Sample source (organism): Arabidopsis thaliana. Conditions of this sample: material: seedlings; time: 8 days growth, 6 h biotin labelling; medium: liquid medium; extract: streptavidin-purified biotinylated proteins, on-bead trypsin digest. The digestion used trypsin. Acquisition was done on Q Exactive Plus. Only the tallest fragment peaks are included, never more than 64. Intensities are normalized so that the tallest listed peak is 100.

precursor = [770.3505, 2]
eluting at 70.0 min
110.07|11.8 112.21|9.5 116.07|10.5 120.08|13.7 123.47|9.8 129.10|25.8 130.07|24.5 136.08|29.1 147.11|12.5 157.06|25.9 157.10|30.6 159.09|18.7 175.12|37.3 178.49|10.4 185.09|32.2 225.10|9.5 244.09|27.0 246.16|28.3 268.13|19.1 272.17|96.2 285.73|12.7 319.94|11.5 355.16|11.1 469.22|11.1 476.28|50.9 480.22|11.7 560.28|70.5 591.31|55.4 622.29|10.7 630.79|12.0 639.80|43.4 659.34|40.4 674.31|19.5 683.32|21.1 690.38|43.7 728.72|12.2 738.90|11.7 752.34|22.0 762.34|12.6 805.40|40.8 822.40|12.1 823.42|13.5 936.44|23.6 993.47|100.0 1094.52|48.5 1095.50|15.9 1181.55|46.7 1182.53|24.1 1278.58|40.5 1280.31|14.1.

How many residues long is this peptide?
Length: 15 residues.

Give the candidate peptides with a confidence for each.
SSSPSTGMDVN[Deamidated]STLR (near certain, 99%)

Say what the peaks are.
993.47	y9+
591.31	y5+
476.28	y4+
1094.52	y10+
1181.55	y11+
690.38	y6+
639.80	y12++
805.40	y7+
1278.58	y12+
175.12	y1+
185.09	int(SP)
157.10	int(SP-CO)
244.09	b3-H2O+
157.06	b2-H2O+
936.44	y8+
683.32	y13++
674.31	y13-H2O++
630.79	y12-H2O++

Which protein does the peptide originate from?
Putative RING-type E3 ubiquitin transferase C3H69 (At3g63550, E0X9N4), residues 236 to 250 (other genes whose proteins hold it: 3).

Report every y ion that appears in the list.
y1, y4, y5, y6, y7, y8, y9, y10, y11, y12 and y13.

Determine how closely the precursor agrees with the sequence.
That is an error of -1.2 ppm, since the calculated m/z is 770.3514.

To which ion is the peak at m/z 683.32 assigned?
That peak, m/z 683.32, is y13++: the last 13 residues (SPSTGMDVNSTLR), charge 2+.